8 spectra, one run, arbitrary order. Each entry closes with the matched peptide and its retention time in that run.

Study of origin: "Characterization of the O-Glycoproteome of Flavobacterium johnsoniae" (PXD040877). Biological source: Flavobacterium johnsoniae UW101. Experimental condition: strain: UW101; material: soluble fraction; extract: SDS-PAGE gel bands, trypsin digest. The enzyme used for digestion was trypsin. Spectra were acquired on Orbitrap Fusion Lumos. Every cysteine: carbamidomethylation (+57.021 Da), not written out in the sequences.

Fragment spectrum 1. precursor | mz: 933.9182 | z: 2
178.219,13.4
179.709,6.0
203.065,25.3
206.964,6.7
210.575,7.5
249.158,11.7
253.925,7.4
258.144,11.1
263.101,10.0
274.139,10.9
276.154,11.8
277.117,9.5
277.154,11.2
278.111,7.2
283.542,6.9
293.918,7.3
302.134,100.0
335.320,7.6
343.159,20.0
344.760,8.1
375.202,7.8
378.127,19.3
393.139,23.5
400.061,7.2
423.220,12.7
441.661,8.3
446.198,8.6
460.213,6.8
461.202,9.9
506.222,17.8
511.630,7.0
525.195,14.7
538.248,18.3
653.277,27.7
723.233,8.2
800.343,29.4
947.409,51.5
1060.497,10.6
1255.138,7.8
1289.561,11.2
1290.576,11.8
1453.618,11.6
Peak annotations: 203.065 is b2, 249.158 is internal LY-CO, 258.144 is y2-H2O, 263.101 is internal FD, 274.139 is a3, 276.154 is y2, 277.117 is internal FE, 277.154 is internal LY, 278.111 is internal YN, 302.134 is b3, 343.159 is internal NDI, 378.127 is internal FDD, 393.139 is internal YND, 423.220 is y3, 506.222 is internal LYND, 525.195 is internal FFDD, 538.248 is y4, 653.277 is y5, 800.343 is y6, 947.409 is y7, 1060.497 is y8, 1289.561 is y10
Call: SDVLYNDIFFDDFEK
Confidence in the match: 0.99
RT: 45.1 min

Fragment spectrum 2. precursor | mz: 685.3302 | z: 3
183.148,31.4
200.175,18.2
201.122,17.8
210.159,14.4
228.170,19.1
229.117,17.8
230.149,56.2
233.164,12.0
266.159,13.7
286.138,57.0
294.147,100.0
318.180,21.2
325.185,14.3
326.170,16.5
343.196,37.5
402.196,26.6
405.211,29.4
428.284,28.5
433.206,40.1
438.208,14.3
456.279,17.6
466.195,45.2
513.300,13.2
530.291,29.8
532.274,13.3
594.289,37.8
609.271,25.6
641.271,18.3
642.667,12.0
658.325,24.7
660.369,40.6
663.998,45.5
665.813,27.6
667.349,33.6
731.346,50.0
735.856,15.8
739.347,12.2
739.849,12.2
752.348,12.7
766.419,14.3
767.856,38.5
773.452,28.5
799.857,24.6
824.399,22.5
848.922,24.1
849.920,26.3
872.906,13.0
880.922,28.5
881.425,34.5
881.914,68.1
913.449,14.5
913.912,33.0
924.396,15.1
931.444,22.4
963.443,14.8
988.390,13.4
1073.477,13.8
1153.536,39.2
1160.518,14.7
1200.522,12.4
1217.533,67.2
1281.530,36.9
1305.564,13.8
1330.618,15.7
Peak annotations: 200.175 is a2, 210.159 is b2-H2O, 228.170 is b2, 230.149 is y2-CH4SO, 286.138 is internal DLG, 294.147 is y2, 318.180 is internal LGF, 325.185 is b3-H2O, 326.170 is b3-NH3, 343.196 is b3, 402.196 is y4-CH4SO, 405.211 is internal FIGS, 428.284 is a4, 433.206 is internal DLGF, 438.208 is internal HKGD, 456.279 is b4, 466.195 is y4, 513.300 is b5, 530.291 is y5-CH4SO, 594.289 is y5, 609.271 is y11-CH4SO++, 641.271 is y11++, 660.369 is b6, 663.998 is p-CH4SO+++, 667.349 is y6-CH4SO, 731.346 is y6, 766.419 is y7-CH4SO, 767.856 is y14-CH4SO++, 773.452 is b7, 799.857 is y14++, 880.922 is b16++, 881.425 is b16++ M+1, 881.914 is y16-CH4SO++, 913.449 is y8-CH4SO, 913.912 is y16++, 931.444 is y17-CH4SO++, 963.443 is y17++, 1073.477 is y9-CH4SO, 1160.518 is y10-CH4SO, 1217.533 is y11-CH4SO, 1281.530 is y11, 1330.618 is y12-CH4SO
Call: KVDLGFIGSCM[Oxidation]VHKGDM[Oxidation]K
Confidence in the match: 0.99
RT: 25.1 min

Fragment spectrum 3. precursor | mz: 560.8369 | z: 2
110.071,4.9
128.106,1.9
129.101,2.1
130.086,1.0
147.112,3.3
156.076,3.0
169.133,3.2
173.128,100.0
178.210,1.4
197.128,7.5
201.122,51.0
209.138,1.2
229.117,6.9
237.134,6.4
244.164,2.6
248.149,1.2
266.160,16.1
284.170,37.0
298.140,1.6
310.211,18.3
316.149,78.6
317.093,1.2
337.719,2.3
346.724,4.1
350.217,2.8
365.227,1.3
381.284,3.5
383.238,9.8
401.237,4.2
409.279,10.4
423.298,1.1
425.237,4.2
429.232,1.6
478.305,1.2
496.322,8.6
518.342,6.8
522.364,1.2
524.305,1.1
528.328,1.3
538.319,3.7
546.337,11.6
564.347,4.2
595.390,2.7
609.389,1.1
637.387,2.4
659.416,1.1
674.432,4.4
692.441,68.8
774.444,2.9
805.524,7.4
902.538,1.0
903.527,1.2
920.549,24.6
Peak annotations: 110.071 is immonium H, 129.101 is y1-H2O, 130.086 is y1-NH3, 147.112 is y1, 169.133 is internal PV-CO, 173.128 is a2, 197.128 is internal PV, 201.122 is b2, 209.138 is internal VH-CO, 229.117 is internal ID, 237.134 is internal VH, 266.160 is y2-H2O, 284.170 is y2, 298.140 is b3-H2O, 310.211 is internal IPV, 316.149 is b3, 346.724 is y6++, 350.217 is internal LVH, 365.227 is y3-H2O, 383.238 is y3, 401.237 is a4, 409.279 is internal PVLV, 425.237 is internal DIPV, 429.232 is b4, 496.322 is y4, 546.337 is internal PVLVH, 595.390 is y5, 692.441 is y6, 805.524 is y7, 902.538 is y8-H2O, 903.527 is y8-NH3, 920.549 is y8
Call: SIDIPVLVHK
Confidence in the match: 0.99
RT: 32.8 min

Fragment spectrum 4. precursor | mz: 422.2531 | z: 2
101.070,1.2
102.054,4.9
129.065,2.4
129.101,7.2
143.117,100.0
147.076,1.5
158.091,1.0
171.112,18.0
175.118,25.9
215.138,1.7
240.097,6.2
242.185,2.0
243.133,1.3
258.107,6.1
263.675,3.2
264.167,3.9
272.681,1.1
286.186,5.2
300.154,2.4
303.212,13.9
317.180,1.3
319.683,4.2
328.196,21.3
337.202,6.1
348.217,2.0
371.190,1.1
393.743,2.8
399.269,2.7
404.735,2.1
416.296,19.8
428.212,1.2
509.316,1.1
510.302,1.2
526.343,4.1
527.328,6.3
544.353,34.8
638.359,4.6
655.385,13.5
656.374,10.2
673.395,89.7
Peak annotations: 101.070 is immonium Q, 102.054 is immonium E, 143.117 is a2, 158.091 is y1-NH3, 171.112 is b2, 175.118 is y1, 215.138 is internal IE-CO, 240.097 is internal EQ-H2O, 242.185 is internal IK, 243.133 is internal IE, 258.107 is internal EQ, 264.167 is y4-NH3++, 272.681 is y4++, 286.186 is y2-NH3, 300.154 is b3, 303.212 is y2, 328.196 is y5-H2O++, 337.202 is y5++, 371.190 is internal IEQ, 393.743 is y6++, 399.269 is y3-NH3, 416.296 is y3, 428.212 is b4, 526.343 is y4-H2O, 527.328 is y4-NH3, 544.353 is y4, 655.385 is y5-H2O, 656.374 is y5-NH3, 673.395 is y5
Call: GIEQIKR
Confidence in the match: 0.99
RT: 19.8 min

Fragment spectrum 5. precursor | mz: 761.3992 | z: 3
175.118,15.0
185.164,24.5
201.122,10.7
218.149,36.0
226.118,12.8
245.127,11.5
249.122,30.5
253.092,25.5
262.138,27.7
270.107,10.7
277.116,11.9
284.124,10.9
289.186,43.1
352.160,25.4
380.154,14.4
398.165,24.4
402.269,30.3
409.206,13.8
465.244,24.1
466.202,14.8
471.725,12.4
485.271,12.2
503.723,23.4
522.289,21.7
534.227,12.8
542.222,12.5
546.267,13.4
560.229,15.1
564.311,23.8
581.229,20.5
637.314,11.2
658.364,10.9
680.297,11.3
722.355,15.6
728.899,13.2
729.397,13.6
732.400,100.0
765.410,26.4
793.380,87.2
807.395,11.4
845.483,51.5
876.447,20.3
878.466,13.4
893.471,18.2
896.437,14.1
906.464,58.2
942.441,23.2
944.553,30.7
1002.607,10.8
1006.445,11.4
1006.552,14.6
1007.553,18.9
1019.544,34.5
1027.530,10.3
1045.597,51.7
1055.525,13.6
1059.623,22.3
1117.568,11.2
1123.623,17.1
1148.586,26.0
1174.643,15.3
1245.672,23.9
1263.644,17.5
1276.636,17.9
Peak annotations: 185.164 is a2, 262.138 is y2, 352.160 is internal VDH, 409.206 is y3, 465.244 is b4, 466.202 is internal DHVN, 485.271 is internal IQKD, 522.289 is y4, 564.311 is b5, 637.314 is y5, 765.410 is y6, 793.380 is b7, 876.447 is y7-NH3, 878.466 is a8, 893.471 is y7, 906.464 is b8, 1006.552 is y8, 1019.544 is b9, 1148.586 is b10, 1263.644 is y10, 1276.636 is b11
Call: IVDHVNDLLEQIQKDLFDK
Confidence in the match: 0.99
RT: 45.2 min

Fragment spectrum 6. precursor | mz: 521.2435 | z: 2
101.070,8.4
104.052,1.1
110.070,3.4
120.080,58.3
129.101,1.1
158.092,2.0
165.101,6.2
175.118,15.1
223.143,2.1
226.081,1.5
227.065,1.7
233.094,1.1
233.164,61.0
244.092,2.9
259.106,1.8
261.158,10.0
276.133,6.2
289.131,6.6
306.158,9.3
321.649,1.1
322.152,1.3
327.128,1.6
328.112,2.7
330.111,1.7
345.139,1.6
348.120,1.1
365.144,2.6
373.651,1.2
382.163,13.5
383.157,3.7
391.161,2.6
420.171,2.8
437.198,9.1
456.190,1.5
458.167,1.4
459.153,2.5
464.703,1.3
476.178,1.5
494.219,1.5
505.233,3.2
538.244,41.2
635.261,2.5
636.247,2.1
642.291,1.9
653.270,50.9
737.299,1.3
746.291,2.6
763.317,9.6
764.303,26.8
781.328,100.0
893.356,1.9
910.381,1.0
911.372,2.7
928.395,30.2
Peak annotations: 101.070 is immonium Q, 104.052 is immonium M, 120.080 is immonium F, 158.092 is y1-NH3, 175.118 is y1, 233.094 is internal TM, 233.164 is a2, 244.092 is internal QD, 261.158 is b2, 276.133 is internal FQ, 289.131 is y2-NH3, 306.158 is y2, 327.128 is internal QDT-H2O, 330.111 is internal DTM-H2O, 345.139 is internal QDT, 348.120 is internal DTM, 382.163 is y6-H2O++, 391.161 is internal FQD, 420.171 is y3-NH3, 437.198 is y3, 456.190 is y7-NH3++, 464.703 is y7++, 476.178 is internal QDTM, 538.244 is y4, 635.261 is y5-H2O, 636.247 is y5-NH3, 653.270 is y5, 763.317 is y6-H2O, 764.303 is y6-NH3, 781.328 is y6, 910.381 is y7-H2O, 911.372 is y7-NH3, 928.395 is y7
Call: LFQDTMMR
Confidence in the match: 0.99
RT: 30.3 min

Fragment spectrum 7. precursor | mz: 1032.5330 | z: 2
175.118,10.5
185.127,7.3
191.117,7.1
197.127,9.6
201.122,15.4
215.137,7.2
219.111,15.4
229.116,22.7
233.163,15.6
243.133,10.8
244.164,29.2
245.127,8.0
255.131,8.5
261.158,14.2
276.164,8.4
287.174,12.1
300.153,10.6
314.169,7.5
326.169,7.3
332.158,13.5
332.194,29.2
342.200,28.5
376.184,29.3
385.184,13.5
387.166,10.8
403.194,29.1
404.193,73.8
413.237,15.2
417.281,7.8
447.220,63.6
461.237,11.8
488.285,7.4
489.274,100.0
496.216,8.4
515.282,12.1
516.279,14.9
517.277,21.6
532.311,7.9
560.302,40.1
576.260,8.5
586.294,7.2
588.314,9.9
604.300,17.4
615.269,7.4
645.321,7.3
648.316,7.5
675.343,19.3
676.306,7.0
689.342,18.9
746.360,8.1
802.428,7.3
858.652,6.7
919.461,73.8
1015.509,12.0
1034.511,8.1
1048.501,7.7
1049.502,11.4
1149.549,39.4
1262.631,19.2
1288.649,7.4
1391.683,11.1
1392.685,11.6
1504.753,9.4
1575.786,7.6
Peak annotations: 185.127 is internal AL, 191.117 is internal FA-CO, 197.127 is internal IT-H2O, 201.122 is a2, 215.137 is internal IT, 219.111 is internal FA, 229.116 is b2, 233.163 is internal IF-CO, 243.133 is internal LE, 244.164 is y2, 245.127 is internal PF, 261.158 is internal IF, 314.169 is internal ALE, 332.158 is internal PFS, 332.194 is internal IFA, 342.200 is b3, 376.184 is internal DIF, 387.166 is y3-NH3, 403.194 is internal PFSA, 404.193 is y3, 447.220 is internal DIFA, 461.237 is internal FALE, 516.279 is internal PFSAI, 517.277 is y4, 532.311 is a5, 560.302 is b5, 588.314 is y5, 675.343 is y6, 676.306 is internal PFSAIC, 802.428 is b7, 919.461 is y8, 1048.501 is y9, 1149.549 is y10, 1262.631 is y11, 1391.683 is y12, 1392.685 is y12 M+1, 1504.753 is y13, 1575.786 is y14
Call: IDIFALEITEPFSAICPK
Confidence in the match: 0.99
RT: 50.4 min

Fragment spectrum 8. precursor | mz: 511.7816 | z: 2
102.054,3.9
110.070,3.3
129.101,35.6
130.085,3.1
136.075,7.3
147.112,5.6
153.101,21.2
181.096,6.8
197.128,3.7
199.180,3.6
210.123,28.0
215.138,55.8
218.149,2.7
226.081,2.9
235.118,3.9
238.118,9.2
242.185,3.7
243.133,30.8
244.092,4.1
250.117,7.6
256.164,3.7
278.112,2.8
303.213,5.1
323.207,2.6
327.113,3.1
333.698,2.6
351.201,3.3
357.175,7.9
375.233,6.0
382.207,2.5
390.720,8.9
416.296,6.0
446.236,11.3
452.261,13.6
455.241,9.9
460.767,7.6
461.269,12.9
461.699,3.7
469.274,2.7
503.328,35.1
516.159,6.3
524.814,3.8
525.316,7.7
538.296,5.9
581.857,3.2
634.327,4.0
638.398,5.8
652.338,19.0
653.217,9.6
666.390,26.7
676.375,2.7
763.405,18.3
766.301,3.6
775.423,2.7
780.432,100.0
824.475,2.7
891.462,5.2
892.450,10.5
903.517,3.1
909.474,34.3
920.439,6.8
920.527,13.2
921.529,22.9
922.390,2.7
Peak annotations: 102.054 is immonium E, 129.101 is y1-H2O, 130.085 is y1-NH3, 136.075 is immonium Y, 147.112 is y1, 215.138 is a2, 226.081 is internal EN-H2O, 243.133 is b2, 244.092 is internal EN, 250.117 is internal NY-CO, 278.112 is internal NY, 303.213 is y2, 333.698 is y5++, 357.175 is b3, 382.207 is y6-NH3++, 390.720 is y6++, 416.296 is y3, 446.236 is y7-H2O++, 455.241 is y7++, 503.328 is y4, 666.390 is y5, 763.405 is y6-NH3, 780.432 is y6, 891.462 is y7-H2O, 892.450 is y7-NH3, 909.474 is y7
Call: LENYSIRK
Confidence in the match: 0.99
RT: 21.1 min